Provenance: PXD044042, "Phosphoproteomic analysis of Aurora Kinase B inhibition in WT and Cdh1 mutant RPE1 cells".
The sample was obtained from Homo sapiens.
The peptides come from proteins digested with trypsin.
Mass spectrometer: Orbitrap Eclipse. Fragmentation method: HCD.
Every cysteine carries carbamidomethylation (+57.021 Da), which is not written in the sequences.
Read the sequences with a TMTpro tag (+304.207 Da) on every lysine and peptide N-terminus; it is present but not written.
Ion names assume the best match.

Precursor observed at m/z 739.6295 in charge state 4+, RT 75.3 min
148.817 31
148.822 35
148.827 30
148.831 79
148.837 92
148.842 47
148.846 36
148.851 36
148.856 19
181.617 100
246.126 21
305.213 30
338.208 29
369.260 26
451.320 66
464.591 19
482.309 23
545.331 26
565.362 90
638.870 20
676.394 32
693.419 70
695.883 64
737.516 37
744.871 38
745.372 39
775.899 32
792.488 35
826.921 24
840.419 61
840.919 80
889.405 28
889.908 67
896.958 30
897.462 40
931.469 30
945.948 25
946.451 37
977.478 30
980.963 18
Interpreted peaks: 305.213 intact tag | 369.260 b(1)(2+) | 451.320 y(1) | 482.309 b(3)(2+) | 545.331 b(5)-H3PO4(2+) | 565.362 y(2) | 676.394 y(3)-NH3 | 693.419 y(3) | 695.883 b(7)-H3PO4(2+) | 737.516 b(1) | 744.871 b(7)(2+) | 745.372 b(7)(2+) 13C | 775.899 b(8)-H3PO4(2+) | 792.488 y(4) | 840.419 b(9)-H3PO4(2+) | 840.919 b(9)-H3PO4(2+) 13C | 889.405 b(9)(2+) | 896.958 b(10)-H3PO4(2+) | 897.462 b(10)-H3PO4(2+) 13C | 945.948 b(10)(2+) | 946.451 b(10)(2+) 13C
Possible sequences:
- KPEGS(ph)WDCELCLVQNK (0.99)
PTMs: phosphorylation on S5
Elemental formula: C107[13C]21H207N26[15N]6O40PS2
Calculated monoisotopic mass: 2954.4853 Da
Precursor mass error: +1.2 ppm
Explained intensity: 54%
Backbone bonds with an ion: 9 of 15
Species: Homo sapiens
Neutral mass: 2954.489 Da
Stretches of unproven order: P2-E3, G4-D7, C8-E9, C11-L12